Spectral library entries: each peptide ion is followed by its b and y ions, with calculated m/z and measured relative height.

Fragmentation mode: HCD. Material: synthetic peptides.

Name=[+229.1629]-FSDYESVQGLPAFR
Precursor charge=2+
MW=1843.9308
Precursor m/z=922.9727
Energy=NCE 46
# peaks
(175.119 1.000) y1
(322.187 0.150) y2
(377.239 0.410) b1
(393.224 0.040) y3
(464.271 0.170) b2
(490.277 0.400) y4
(579.298 0.970) b3
(603.361 0.050) y5
(660.383 0.090) y6
(742.361 0.220) b4
(788.441 0.030) y7
(871.404 0.300) b5
(887.510 0.030) y8
(958.436 0.260) b6
(974.542 0.080) y9
(1057.504 0.060) b7
(1103.584 0.020) y10
(1185.562 0.030) b8
(1242.584 0.020) b9
(1266.648 0.060) y11
END

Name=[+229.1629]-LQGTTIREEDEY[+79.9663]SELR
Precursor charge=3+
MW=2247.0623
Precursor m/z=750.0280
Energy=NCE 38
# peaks
(175.119 0.820) y1
(288.203 1.000) y2
(343.254 0.250) b1
(471.313 0.130) b2
(500.311 0.220) b7++
(504.278 0.070) y4
(528.334 0.070) b3
(564.832 0.090) b8++
(629.354 0.350) b9++
(686.867 0.850) b10++
(730.430 0.340) b5
(747.307 0.140) y5
(751.388 0.330) b11++
(843.514 0.090) b6
(872.903 0.120) b12++
(876.350 0.300) y6
(889.386 0.090) y14++
(916.419 0.140) b13++
(980.941 0.450) b14++
(991.377 0.130) y7
(1037.483 0.120) b15++
(1249.462 0.070) y9
END

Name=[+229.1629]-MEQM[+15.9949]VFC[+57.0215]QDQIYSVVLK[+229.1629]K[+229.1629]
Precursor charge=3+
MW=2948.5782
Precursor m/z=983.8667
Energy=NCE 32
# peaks
(361.211 0.200) b1
(376.276 1.000) y1
(423.812 0.200) y3++
(473.347 0.600) y4++
(490.253 0.400) b2
(522.881 0.200) y5++
(566.397 0.400) y6++
(618.312 0.400) b3
(647.929 0.800) y7++
(733.534 0.600) y2
(765.347 0.400) b4
(768.500 0.600) y9++
(846.618 0.800) y3
(864.416 0.800) b5
(945.686 1.000) y4
(1011.484 0.800) b6
(1131.786 0.600) y6
(1294.850 0.600) y7
END

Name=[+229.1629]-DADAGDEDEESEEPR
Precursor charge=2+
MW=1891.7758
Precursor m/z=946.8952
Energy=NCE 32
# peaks
(175.119 0.080) y1
(272.172 1.000) y2
(345.197 0.290) b1
(401.214 0.140) y3
(416.234 0.120) b2
(530.257 0.070) y4
(531.261 0.830) b3
(602.298 0.140) b4
(617.289 0.210) y5
(659.320 0.050) b5
(746.332 0.120) y6
(774.347 0.430) b6
(875.374 0.430) y7
(903.389 0.120) b7
(990.401 0.090) y8
(1018.416 0.390) b8
(1119.444 0.310) y9
(1147.459 0.120) b9
(1234.471 0.040) y10
(1276.501 0.160) b10
(1291.492 0.110) y11
(1362.529 0.440) y12
(1363.533 0.200) b11
(1477.556 0.080) y13
(1492.576 0.130) b12
(1548.593 0.140) y14
(1621.619 0.300) b13
(1718.671 0.020) b14
END